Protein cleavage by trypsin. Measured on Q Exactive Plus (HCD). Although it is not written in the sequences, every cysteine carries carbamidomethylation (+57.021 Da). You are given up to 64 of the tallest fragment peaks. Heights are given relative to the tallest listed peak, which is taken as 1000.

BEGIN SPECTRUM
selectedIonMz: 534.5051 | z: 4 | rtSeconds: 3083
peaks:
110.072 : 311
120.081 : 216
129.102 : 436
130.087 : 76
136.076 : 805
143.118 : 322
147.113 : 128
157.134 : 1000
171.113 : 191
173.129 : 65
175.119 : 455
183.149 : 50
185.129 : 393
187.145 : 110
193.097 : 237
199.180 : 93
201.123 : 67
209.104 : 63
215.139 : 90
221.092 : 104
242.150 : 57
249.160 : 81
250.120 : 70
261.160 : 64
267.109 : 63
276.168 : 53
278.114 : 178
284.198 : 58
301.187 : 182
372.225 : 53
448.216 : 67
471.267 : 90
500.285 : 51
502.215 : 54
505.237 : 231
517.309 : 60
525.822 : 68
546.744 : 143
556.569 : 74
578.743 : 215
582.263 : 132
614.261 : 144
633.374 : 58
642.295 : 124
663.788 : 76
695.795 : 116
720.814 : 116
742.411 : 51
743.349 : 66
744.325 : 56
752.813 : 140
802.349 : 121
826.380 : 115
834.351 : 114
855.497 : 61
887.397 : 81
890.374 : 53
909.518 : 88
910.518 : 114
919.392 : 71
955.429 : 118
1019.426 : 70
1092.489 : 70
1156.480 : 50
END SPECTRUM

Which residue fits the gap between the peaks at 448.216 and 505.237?
With a residue mass of 57.021, glycine (G) matches the gap of 57.021.

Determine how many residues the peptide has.
It contains 19 residues.

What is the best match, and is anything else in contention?
AIIGLYNYAHEM(ox)THGASDR, probability 0.99

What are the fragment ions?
[(110.072, "imm(H)"), (136.076, "imm(Y)"), (143.118, "int IG-CO"), (157.134, "a2"), (171.113, "int IG"), (175.119, "y1"), (185.129, "b2"), (209.104, "int AH"), (250.120, "int YN-CO"), (267.109, "int HE"), (278.114, "int YN"), (284.198, "int IIG"), (448.216, "y4"), (502.215, "y13+++"), (505.237, "y5"), (546.744, "y10-CH4SO++"), (556.569, "y14+++"), (578.743, "y10++"), (582.263, "y11-CH4SO++"), (614.261, "y11++"), (642.295, "y6"), (695.795, "y12++"), (720.814, "y13-CH4SO++"), (743.349, "y7"), (752.813, "y13++"), (802.349, "y14-CH4SO++"), (826.380, "y8-CH4SO"), (834.351, "y14++"), (887.397, "y16-CH4SO++"), (890.374, "y8"), (919.392, "y16++"), (955.429, "y9-CH4SO"), (1019.426, "y9"), (1092.489, "y10-CH4SO"), (1156.480, "y10")]
Further peaks fit a co-eluting peptide: GYLGAVKPLAGAAGAPGK (3+, m/z 533.31): y1 147.113, b2 221.092, y3 301.187, y4 372.225, y6 500.285, y11 909.518